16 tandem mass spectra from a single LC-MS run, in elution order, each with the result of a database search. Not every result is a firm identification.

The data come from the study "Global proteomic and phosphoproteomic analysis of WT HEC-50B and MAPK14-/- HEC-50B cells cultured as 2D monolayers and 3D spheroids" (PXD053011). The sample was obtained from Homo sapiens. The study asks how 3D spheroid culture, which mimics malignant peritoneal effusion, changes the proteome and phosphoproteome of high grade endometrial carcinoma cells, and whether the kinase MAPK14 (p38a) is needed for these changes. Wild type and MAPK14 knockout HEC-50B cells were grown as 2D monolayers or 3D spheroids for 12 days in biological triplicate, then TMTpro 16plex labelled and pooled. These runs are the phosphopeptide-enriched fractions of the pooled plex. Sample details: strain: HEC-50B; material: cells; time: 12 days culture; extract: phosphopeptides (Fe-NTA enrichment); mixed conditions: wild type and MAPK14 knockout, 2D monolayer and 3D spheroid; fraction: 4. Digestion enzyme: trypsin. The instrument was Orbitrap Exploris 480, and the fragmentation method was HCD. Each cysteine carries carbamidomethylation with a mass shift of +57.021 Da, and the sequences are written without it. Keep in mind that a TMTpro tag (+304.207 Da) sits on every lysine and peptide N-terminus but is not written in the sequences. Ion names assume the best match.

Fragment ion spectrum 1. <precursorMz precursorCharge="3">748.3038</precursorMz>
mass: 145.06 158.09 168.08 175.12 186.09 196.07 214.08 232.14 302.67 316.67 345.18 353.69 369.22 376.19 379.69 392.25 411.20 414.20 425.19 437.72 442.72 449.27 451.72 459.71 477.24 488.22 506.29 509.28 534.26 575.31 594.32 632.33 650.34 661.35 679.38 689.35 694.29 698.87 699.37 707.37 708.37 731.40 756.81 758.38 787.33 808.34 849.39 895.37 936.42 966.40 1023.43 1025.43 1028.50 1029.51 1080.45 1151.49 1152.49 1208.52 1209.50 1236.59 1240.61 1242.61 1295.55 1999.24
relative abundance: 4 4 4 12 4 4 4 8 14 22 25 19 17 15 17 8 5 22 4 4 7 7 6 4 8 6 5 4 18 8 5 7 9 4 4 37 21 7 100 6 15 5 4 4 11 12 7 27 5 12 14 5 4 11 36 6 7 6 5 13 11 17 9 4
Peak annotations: [(145.06, "int(SG)"), (158.09, "y1-NH3"), (175.12, "y1"), (186.09, "int(GAG)"), (232.14, "y2"), (376.19, "y4"), (392.25, "b1"), (449.27, "b2"), (477.24, "y5"), (506.29, "b3"), (534.26, "y6"), (575.31, "b4-H3PO4"), (632.33, "b5-H3PO4"), (689.35, "b6-H3PO4"), (694.29, "y7"), (787.33, "b6"), (808.34, "y8"), (849.39, "b7-H3PO4"), (895.37, "y9"), (936.42, "b8-H3PO4"), (966.40, "y10"), (1023.43, "y11"), (1080.45, "y12"), (1151.49, "y13"), (1152.49, "y13 isotope"), (1208.52, "y14"), (1295.55, "y15")]
Rank 1: SGGS(ph)GGCSGAGGASNCGTGSGR via the M+1 peak
Match probability: 99%
Monoisotopic mass: 2240.8861 Da
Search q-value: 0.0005
Measured neutral mass: 2241.890 Da (M+1 peak)

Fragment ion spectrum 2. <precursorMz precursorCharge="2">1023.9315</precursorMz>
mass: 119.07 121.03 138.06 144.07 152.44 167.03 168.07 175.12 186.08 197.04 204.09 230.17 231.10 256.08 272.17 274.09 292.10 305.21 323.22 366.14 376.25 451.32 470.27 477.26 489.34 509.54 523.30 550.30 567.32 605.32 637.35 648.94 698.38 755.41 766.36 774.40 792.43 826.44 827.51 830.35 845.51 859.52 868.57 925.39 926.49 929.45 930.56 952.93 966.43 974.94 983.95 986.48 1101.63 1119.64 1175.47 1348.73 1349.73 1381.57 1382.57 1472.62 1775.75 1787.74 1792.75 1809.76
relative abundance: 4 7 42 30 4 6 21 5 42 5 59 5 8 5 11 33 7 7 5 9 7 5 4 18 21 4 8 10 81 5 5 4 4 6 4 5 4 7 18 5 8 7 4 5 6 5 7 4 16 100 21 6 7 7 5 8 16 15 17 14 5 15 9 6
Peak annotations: [(175.12, "y1"), (272.17, "y2"), (305.21, "intact tag"), (470.27, "y4"), (477.26, "b2"), (550.30, "y5-NH3"), (567.32, "y5"), (605.32, "b3"), (925.39, "b5"), (1175.47, "b7"), (1381.57, "b9-H3PO4"), (1382.57, "b9-H3PO4 isotope")]
Rank 1: GDQCCYSHS(ph)PPTPR via the M+1 peak
Match probability: 90%
Monoisotopic mass: 2044.8457 Da
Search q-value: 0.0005
Measured neutral mass: 2045.848 Da (M+1 peak)

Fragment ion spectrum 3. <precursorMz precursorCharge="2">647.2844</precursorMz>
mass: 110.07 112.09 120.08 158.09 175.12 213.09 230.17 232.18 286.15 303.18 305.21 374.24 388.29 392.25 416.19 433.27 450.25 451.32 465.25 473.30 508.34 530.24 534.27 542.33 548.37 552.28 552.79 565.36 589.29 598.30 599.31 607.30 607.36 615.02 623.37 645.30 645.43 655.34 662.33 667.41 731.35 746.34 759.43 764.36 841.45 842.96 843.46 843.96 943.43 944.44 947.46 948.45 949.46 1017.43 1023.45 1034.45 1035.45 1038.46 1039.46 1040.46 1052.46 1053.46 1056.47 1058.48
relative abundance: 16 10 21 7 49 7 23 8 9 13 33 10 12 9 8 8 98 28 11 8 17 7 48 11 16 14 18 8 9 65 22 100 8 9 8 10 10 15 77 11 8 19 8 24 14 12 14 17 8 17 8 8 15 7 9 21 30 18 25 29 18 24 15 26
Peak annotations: [(112.09, "imm R-NH3"), (120.08, "imm F"), (158.09, "y1-NH3"), (175.12, "y1"), (286.15, "y2-NH3"), (303.18, "y2"), (305.21, "intact tag"), (450.25, "y3"), (465.25, "b1"), (534.27, "b2-H3PO4"), (598.30, "p-H3PO4++"), (645.30, "y5-NH3"), (662.33, "y5"), (731.35, "y6-H3PO4"), (746.34, "b4-H3PO4")]
Rank 1: CS(ph)PDFQR
Match probability: 99%
Monoisotopic mass: 1292.5545 Da
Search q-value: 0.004
Measured neutral mass: 1292.554 Da
Cleavage: one end was not made by the enzyme

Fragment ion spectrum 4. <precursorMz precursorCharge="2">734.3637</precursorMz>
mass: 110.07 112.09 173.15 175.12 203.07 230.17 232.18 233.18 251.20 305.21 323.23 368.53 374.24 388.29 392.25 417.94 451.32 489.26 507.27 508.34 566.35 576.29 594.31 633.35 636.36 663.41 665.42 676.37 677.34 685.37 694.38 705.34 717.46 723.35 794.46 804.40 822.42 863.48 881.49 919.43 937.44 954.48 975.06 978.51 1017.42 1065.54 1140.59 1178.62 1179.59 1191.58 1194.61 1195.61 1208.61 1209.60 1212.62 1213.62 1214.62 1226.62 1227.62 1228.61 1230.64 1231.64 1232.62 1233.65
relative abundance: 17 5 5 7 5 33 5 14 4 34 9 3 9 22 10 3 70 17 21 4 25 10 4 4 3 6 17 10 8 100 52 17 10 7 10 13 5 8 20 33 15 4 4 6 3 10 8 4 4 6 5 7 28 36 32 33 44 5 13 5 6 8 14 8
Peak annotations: [(305.21, "intact tag"), (392.25, "b1"), (451.32, "y1"), (489.26, "b2-H2O"), (507.27, "b2"), (566.35, "y2"), (576.29, "b3-H3PO4"), (665.42, "y3"), (685.37, "p-H3PO4++"), (705.34, "b4-H3PO4"), (794.46, "y4"), (804.40, "b5-H3PO4"), (863.48, "y5-H3PO4"), (919.43, "b6-H3PO4"), (978.51, "y6-H3PO4"), (1017.42, "b6")]
Rank 1: SDS(ph)EVDK
Match probability: 98%
Monoisotopic mass: 1466.7151 Da
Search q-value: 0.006
Measured neutral mass: 1466.713 Da
Cleavage: one end was not made by the enzyme

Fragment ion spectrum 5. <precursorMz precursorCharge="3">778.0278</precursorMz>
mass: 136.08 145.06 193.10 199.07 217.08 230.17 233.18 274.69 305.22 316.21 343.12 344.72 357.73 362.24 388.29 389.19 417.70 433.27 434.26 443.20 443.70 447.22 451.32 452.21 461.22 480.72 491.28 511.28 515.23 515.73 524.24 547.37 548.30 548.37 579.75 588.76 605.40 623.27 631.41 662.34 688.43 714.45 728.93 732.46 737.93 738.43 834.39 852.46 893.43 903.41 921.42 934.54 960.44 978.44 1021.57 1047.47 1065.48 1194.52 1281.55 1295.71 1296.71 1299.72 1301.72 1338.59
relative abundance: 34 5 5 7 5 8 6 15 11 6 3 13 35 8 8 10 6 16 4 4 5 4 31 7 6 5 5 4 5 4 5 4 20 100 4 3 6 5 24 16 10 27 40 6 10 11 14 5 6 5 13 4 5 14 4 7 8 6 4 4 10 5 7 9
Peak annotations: [(136.08, "imm Y"), (145.06, "int(GS)"), (199.07, "int(SE-H2O)"), (217.08, "int(SE)"), (274.69, "y2++"), (305.22, "intact tag"), (316.21, "y3-H3PO4++"), (362.24, "b1"), (433.27, "b2"), (451.32, "y1"), (548.30, "b3"), (548.37, "y2"), (631.41, "y3-H3PO4"), (662.34, "b4"), (732.46, "y4-H3PO4"), (834.39, "b6"), (893.43, "a7"), (903.41, "b7-H2O"), (921.42, "b7"), (960.44, "b8-H2O"), (978.44, "b8"), (1047.47, "b9-H2O"), (1065.48, "b9"), (1194.52, "b10"), (1281.55, "b11")]
Rank 1: GADNDGSGSESGYTT(ph)PK via the M+1 peak
Match probability: 99%
Monoisotopic mass: 2330.0561 Da
Measured neutral mass: 2331.062 Da (M+1 peak)

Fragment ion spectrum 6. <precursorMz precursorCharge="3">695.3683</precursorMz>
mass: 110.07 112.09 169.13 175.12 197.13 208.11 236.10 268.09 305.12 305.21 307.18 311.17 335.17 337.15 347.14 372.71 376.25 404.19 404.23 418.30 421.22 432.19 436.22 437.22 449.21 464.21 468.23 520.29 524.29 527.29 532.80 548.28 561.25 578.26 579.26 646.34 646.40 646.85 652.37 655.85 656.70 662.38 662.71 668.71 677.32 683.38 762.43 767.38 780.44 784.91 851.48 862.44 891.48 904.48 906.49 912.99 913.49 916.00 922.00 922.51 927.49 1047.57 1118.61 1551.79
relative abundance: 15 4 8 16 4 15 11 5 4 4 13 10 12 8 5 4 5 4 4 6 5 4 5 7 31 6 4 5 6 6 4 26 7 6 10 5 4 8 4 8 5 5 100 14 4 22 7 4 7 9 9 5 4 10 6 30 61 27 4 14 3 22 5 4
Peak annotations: [(112.09, "imm R-NH3"), (175.12, "y1"), (305.21, "intact tag"), (404.23, "y3"), (418.30, "b1"), (532.80, "y9-H3PO4++"), (652.37, "b10++"), (662.71, "p-H3PO4+++"), (683.38, "y6-H3PO4"), (762.43, "b5-H2O"), (780.44, "b5"), (784.91, "y15-H3PO4++"), (851.48, "b6"), (922.51, "b7")]
Rank 1: LTSSSAAPQRPIS(ph)TQR
Match probability: 95%
Monoisotopic mass: 2083.0748 Da
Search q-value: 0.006
Measured neutral mass: 2083.083 Da
Cleavage: one end was not made by the enzyme

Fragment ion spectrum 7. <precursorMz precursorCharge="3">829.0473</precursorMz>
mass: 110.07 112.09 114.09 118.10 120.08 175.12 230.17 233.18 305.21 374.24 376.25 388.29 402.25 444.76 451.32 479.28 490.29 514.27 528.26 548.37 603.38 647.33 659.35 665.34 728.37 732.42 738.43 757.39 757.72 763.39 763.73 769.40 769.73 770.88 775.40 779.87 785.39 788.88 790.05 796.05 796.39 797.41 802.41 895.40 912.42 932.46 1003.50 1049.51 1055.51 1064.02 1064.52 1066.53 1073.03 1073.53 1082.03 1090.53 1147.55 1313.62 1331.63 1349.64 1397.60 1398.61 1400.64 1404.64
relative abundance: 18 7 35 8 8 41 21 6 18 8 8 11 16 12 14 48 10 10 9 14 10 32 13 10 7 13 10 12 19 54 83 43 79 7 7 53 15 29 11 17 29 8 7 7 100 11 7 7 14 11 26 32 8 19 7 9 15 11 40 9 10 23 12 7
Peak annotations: [(112.09, "imm R-NH3"), (120.08, "imm F"), (175.12, "y1"), (305.21, "intact tag"), (402.25, "y3"), (444.76, "b5++"), (479.28, "b6-H3PO4++"), (490.29, "b2"), (514.27, "y4-NH3"), (528.26, "b6++"), (603.38, "b3"), (659.35, "y5"), (728.37, "y6-H3PO4"), (732.42, "b4"), (785.39, "y7-H3PO4"), (796.05, "p-H3PO4+++"), (796.39, "p-H3PO4+++ isotope"), (932.46, "y8-H3PO4"), (1003.50, "y9-H3PO4"), (1055.51, "b6"), (1090.53, "y10-H3PO4"), (1147.55, "y11-H3PO4"), (1331.63, "y13-H3PO4")]
Rank 1: GQLERS(ph)PSGSAFGS(ph)QENLR via the M+1 peak
Match probability: 90%
Monoisotopic mass: 2483.1168 Da
Measured neutral mass: 2484.120 Da (M+1 peak)

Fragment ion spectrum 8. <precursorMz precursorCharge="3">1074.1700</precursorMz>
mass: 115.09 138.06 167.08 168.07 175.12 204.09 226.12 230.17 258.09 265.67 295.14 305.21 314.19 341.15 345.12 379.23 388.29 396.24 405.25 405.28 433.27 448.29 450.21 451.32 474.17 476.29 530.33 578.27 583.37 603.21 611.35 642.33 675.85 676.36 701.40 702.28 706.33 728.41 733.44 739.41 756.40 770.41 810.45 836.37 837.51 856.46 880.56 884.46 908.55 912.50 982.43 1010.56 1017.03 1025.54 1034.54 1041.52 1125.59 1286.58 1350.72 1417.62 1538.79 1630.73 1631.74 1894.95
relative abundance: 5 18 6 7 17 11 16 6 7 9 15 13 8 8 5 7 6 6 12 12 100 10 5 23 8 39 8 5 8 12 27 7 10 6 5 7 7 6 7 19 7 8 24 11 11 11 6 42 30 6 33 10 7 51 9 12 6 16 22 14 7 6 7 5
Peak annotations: [(175.12, "y1"), (305.21, "intact tag"), (379.23, "int(PPLA)"), (405.25, "int(PPPL)"), (405.28, "a1"), (433.27, "b1"), (450.21, "y3"), (476.29, "int(PPPLA)"), (530.33, "b2"), (578.27, "y4"), (642.33, "y5-CH4SO"), (706.33, "y5"), (837.51, "b5"), (880.56, "a6"), (908.55, "b6"), (1286.58, "y12-CH4SO"), (1417.62, "y13-CH4SO"), (1630.73, "y16-CH4SO"), (1631.74, "y16-CH4SO isotope")]
Rank 1: QPPPLAPQS(ph)PQGGVMGGSNSNQQQQM(ox)R via the M+1 peak
Match probability: 50%
Runners-up: QPPPLAPQSPQGGVMGGSNS(ph)NQQQQM(ox)R via the M+1 peak (confidence 10%); QPPPLAPQSPQGGVMGGS(ph)NSNQQQQM(ox)R via the M+1 peak (confidence 10%); QPPPLAPQS(ph)PQGGVMGGSN(deam)SNQQQQM(ox)R (confidence 5%)
Measured neutral mass: 3219.488 Da (M+1 peak)

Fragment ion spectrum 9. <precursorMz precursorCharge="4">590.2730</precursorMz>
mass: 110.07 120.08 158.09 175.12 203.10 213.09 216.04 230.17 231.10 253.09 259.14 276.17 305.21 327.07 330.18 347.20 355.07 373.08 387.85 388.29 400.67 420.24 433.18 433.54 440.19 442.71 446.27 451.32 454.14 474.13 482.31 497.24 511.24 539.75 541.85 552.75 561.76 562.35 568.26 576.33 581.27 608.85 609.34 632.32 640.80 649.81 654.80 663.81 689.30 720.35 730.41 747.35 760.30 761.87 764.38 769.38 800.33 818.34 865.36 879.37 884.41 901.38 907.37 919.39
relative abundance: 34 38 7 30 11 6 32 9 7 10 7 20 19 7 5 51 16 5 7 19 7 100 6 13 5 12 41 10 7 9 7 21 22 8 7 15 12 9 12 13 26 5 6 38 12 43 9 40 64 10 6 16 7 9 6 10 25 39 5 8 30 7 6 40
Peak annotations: [(110.07, "imm H"), (120.08, "imm F"), (158.09, "y1-NH3"), (175.12, "y1"), (203.10, "int(TE-CO)"), (213.09, "int(PD)"), (216.04, "imm Y(ph)"), (231.10, "int(TE)"), (253.09, "int(DH)"), (259.14, "y2-NH3"), (276.17, "y2"), (305.21, "intact tag"), (330.18, "y3-NH3"), (347.20, "y3"), (355.07, "int(EY(ph)-H2O)"), (373.08, "int(EY(ph))"), (400.67, "y6-H2O++"), (420.24, "b1"), (442.71, "b5++"), (446.27, "y4"), (474.13, "int(TEY(ph))"), (511.24, "b6++"), (552.75, "b7-H2O++"), (561.76, "b7++"), (581.27, "b8-H2O++"), (632.32, "b3"), (654.80, "b9-H2O++"), (663.81, "b9++"), (689.30, "y5"), (720.35, "b10++"), (761.87, "b11-H2O++"), (769.38, "b4"), (800.33, "y6-H2O"), (818.34, "y6"), (884.41, "b5"), (901.38, "y7-H2O"), (919.39, "y7")]
Rank 1: DPDHDHTGFLTEY(ph)VATR
Match probability: 99%
Monoisotopic mass: 2357.0650 Da
Measured neutral mass: 2357.063 Da
Cleavage: one end was not made by the enzyme

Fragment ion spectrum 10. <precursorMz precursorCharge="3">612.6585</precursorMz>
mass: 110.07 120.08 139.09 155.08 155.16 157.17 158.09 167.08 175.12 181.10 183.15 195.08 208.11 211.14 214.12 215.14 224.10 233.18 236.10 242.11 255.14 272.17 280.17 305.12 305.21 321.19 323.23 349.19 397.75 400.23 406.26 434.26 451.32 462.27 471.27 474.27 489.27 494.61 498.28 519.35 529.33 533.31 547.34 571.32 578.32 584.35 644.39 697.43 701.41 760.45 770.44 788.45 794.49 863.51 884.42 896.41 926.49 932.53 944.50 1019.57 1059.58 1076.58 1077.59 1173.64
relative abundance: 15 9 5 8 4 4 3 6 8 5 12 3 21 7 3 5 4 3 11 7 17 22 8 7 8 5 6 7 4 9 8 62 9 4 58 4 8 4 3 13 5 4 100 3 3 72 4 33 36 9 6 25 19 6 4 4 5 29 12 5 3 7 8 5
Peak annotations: [(155.08, "int(PG)"), (158.09, "y1-NH3"), (175.12, "y1"), (183.15, "int(LP-CO)"), (211.14, "int(LP)"), (224.10, "int(PGS-H2O)"), (242.11, "int(PGS)"), (255.14, "y2-NH3"), (272.17, "y2"), (305.21, "intact tag"), (397.75, "y7++"), (400.23, "y3"), (406.26, "a1"), (434.26, "b1"), (471.27, "y4"), (519.35, "a2"), (529.33, "b2-H2O"), (547.34, "b2"), (584.35, "y5"), (644.39, "b3"), (697.43, "y6"), (701.41, "b4"), (760.45, "a5"), (770.44, "b5-H2O"), (788.45, "b5"), (794.49, "y7"), (863.51, "y8-H3PO4"), (944.50, "b7-H3PO4")]
Rank 1: ELPGSSS(ph)PLLAQPR
Match probability: 90%
Runners-up: ELPGSS(ph)SPLLAQPR (confidence 5%)
The fragments leave the site open.
Monoisotopic mass: 1834.9515 Da
Measured neutral mass: 1834.954 Da
Cleavage: one end was not made by the enzyme

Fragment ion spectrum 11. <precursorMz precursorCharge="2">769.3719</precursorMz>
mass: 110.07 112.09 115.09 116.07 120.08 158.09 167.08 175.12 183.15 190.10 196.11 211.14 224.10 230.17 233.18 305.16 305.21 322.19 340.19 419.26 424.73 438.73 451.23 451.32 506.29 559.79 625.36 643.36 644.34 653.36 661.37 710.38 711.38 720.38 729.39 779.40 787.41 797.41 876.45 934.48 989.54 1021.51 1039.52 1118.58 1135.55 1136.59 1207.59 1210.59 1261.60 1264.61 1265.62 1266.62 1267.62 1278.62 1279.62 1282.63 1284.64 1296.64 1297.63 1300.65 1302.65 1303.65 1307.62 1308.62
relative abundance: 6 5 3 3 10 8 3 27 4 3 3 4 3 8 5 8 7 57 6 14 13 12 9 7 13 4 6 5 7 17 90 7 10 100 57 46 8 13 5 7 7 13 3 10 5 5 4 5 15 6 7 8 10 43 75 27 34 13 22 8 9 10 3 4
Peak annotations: [(112.09, "imm R-NH3"), (120.08, "imm F"), (158.09, "y1-NH3"), (175.12, "y1"), (183.15, "int(PL-CO)"), (211.14, "int(PL)"), (305.16, "y2-NH3"), (305.21, "intact tag"), (322.19, "y2"), (340.19, "int(PLE)"), (419.26, "b1"), (451.23, "y3"), (506.29, "b2"), (625.36, "a3"), (643.36, "y5-H2O"), (644.34, "y5-NH3"), (653.36, "b3"), (661.37, "y5"), (710.38, "b4"), (720.38, "p-H3PO4++"), (779.40, "b5-H3PO4"), (787.41, "y7-H3PO4"), (876.45, "b6-H3PO4"), (934.48, "y8-H3PO4"), (989.54, "b7-H3PO4"), (1021.51, "y9-H3PO4"), (1118.58, "b8-H3PO4")]
Rank 1: NSFGS(ph)PLEFR
Match probability: 99%
Monoisotopic mass: 1536.7298 Da
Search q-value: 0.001
Measured neutral mass: 1536.729 Da
Cleavage: one end was not made by the enzyme

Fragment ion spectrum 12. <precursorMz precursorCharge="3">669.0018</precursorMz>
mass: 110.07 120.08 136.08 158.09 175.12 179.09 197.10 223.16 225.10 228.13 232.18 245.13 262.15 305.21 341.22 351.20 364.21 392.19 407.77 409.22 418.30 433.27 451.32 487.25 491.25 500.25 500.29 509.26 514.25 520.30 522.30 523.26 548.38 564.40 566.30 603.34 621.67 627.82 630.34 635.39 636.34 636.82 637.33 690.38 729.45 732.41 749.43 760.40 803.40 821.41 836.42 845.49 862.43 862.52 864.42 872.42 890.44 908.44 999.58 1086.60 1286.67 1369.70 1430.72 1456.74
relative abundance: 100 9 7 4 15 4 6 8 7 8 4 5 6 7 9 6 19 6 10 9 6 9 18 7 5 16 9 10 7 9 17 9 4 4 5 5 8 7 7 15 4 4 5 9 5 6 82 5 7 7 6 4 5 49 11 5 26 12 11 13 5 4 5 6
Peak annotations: [(110.07, "imm H"), (120.08, "imm F"), (158.09, "y1-NH3"), (175.12, "y1"), (197.10, "int(SH-CO)"), (225.10, "int(SH)"), (228.13, "int(IN)"), (245.13, "y2-NH3"), (262.15, "y2"), (305.21, "intact tag"), (341.22, "int(INL)"), (392.19, "y3-NH3"), (409.22, "y3"), (433.27, "b1"), (500.29, "y8++"), (520.30, "b2"), (522.30, "y4"), (523.26, "b7-H3PO4++"), (603.34, "b3-H2O"), (635.39, "y5"), (636.34, "p-H3PO4+++"), (636.82, "b9-H3PO4++"), (637.33, "b9-H3PO4++ isotope"), (690.38, "b4-H3PO4"), (732.41, "y6-NH3"), (749.43, "y6"), (821.41, "b5-H3PO4"), (845.49, "y7-NH3"), (862.52, "y7"), (872.42, "b12++"), (908.44, "b6-H3PO4"), (999.58, "y8"), (1086.60, "y9"), (1286.67, "y11-H3PO4")]
Rank 1: QSTS(ph)MSHINLLFSR
Match probability: 55%
Runners-up: QST(ph)SMSHINLLFSR (confidence 40%)
The fragments leave the site open.
Measured neutral mass: 2003.984 Da

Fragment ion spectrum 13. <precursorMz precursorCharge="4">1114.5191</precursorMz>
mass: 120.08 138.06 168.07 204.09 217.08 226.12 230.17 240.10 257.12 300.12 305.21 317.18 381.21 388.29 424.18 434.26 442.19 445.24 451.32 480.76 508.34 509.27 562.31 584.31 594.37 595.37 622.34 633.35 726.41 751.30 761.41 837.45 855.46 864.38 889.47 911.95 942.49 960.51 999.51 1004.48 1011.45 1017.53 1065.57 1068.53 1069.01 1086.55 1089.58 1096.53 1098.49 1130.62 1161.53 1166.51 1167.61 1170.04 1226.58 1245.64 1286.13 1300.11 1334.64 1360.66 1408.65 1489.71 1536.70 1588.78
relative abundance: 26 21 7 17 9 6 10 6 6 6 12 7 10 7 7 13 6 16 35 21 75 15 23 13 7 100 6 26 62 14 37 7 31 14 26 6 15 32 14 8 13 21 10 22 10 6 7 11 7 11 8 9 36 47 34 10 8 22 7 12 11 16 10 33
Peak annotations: [(120.08, "imm F"), (217.08, "int(ES)"), (257.12, "int(QQ)"), (305.21, "intact tag"), (434.26, "b1"), (451.32, "y1"), (508.34, "y2"), (562.31, "b2"), (584.31, "y9-H3PO4++"), (595.37, "y3"), (633.35, "b3"), (726.41, "y4"), (761.41, "b4"), (837.45, "y5-H2O"), (855.46, "y5"), (889.47, "b5"), (911.95, "b14++"), (942.49, "y6"), (960.51, "b6"), (999.51, "y7"), (1004.48, "b16++"), (1017.53, "b7"), (1068.53, "y8-H3PO4"), (1069.01, "b17++"), (1130.62, "b8"), (1161.53, "b19-NH3++"), (1166.51, "y8"), (1167.61, "y9-H3PO4"), (1170.04, "b19++"), (1226.58, "b20++"), (1245.64, "b9"), (1300.11, "b21++"), (1334.64, "b22-H2O++"), (1360.66, "b10"), (1489.71, "b11"), (1536.70, "b26-H2O++"), (1588.78, "b12")]
Rank 1: EQAQQAGLDDEVPHGQESDLFSETSSVVS(ph)GSEMSGK via the M+1 peak
Match probability: 98%
Monoisotopic mass: 4453.0402 Da
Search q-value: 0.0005
Measured neutral mass: 4454.047 Da (M+1 peak)

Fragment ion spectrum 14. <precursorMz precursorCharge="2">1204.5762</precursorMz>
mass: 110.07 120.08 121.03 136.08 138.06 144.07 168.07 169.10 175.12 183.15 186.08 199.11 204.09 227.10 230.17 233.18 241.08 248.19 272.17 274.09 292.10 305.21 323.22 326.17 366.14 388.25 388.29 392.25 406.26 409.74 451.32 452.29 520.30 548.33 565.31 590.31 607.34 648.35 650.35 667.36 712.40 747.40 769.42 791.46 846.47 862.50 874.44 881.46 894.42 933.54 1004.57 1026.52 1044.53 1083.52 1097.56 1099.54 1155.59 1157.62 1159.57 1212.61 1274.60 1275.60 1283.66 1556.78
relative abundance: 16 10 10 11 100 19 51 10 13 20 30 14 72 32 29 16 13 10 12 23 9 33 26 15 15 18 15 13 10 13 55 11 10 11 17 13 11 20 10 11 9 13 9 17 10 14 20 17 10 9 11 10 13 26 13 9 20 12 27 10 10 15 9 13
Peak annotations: [(120.08, "imm F"), (305.21, "intact tag"), (406.26, "b1"), (451.32, "y1"), (590.31, "b3-H3PO4"), (712.40, "y3"), (769.42, "y4"), (1026.52, "y6"), (1097.56, "y7"), (1099.54, "b7-H3PO4"), (1283.66, "b9-H3PO4")]
Rank 1: TS(ph)DFNTFLAQEGCTK via the M+1 peak
Match probability: 65%
Runners-up: T(ph)SDFNTFLAQEGCTK via the M+1 peak (confidence 20%); TSDFNT(ph)FLAQEGCTK via the M+1 peak (confidence 5%)
The fragments leave the site open.
Measured neutral mass: 2407.138 Da (M+1 peak)

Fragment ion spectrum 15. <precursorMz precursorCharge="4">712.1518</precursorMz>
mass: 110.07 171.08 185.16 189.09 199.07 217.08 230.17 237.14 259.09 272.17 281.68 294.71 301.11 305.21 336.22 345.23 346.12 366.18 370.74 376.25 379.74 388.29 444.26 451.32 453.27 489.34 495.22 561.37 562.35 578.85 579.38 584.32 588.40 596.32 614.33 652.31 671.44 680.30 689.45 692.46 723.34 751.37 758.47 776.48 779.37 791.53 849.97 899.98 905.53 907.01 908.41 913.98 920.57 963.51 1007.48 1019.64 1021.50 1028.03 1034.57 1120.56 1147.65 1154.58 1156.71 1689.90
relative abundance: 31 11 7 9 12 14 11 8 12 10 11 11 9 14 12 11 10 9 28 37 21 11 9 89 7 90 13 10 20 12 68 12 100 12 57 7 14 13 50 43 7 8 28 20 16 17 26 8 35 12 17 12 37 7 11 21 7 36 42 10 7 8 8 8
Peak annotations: [(110.07, "imm H"), (171.08, "int(TS-H2O)"), (189.09, "int(TS)"), (199.07, "int(SE-H2O)"), (217.08, "int(SE)"), (237.14, "int(HV)"), (259.09, "int(EE)"), (281.68, "y2-NH3++"), (301.11, "int(GQD)"), (305.21, "intact tag"), (346.12, "int(SEE)"), (366.18, "int(EHV)"), (376.25, "b1"), (451.32, "y1"), (489.34, "b2"), (495.22, "int(DLEH)"), (561.37, "y2-H2O"), (562.35, "y2-NH3"), (578.85, "y7++"), (579.38, "y2"), (588.40, "b3"), (671.44, "b4-H2O"), (689.45, "b4"), (692.46, "y3"), (758.47, "b5-H2O"), (776.48, "b5"), (791.53, "y4"), (849.97, "y12++"), (905.53, "b6"), (913.98, "b14++"), (920.57, "y5"), (963.51, "b15++"), (1019.64, "y6"), (1028.03, "b16++"), (1034.57, "b7"), (1147.65, "b8"), (1156.71, "y7"), (1689.90, "b13")]
Rank 1: AIVTSEELGQDLEHVEVLQK
Match probability: 99%
Monoisotopic mass: 2844.5730 Da
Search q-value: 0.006
Measured neutral mass: 2844.578 Da
Cleavage: one end was not made by the enzyme

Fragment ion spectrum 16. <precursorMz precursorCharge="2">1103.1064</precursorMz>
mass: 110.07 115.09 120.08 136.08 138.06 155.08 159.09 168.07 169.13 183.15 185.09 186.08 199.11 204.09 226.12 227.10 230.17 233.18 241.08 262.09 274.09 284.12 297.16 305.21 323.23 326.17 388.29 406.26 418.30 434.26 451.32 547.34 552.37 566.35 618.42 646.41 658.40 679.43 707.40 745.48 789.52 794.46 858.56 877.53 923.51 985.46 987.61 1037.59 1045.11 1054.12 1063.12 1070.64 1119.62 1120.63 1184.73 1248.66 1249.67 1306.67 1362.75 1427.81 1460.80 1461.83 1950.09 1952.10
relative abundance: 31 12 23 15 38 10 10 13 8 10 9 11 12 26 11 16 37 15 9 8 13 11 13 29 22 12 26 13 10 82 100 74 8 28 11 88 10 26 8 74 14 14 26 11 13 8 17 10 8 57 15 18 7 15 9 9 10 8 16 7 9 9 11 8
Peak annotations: [(305.21, "intact tag"), (406.26, "a1"), (434.26, "b1"), (451.32, "y1"), (547.34, "b2"), (566.35, "y2"), (618.42, "a3"), (646.41, "b3"), (679.43, "y3"), (745.48, "b4"), (794.46, "y4"), (858.56, "b5"), (923.51, "y5"), (987.61, "b6"), (1070.64, "b7-H3PO4"), (1119.62, "y7-H3PO4"), (1120.63, "y7-H3PO4 isotope"), (1248.66, "y8-H3PO4"), (1249.67, "y8-H3PO4 isotope"), (1427.81, "b10-H3PO4")]
Rank 1: EIVVLET(ph)LEDIDK via the M+1 peak
Match probability: 99%
Monoisotopic mass: 2203.1886 Da
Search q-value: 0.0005
Measured neutral mass: 2204.198 Da (M+1 peak)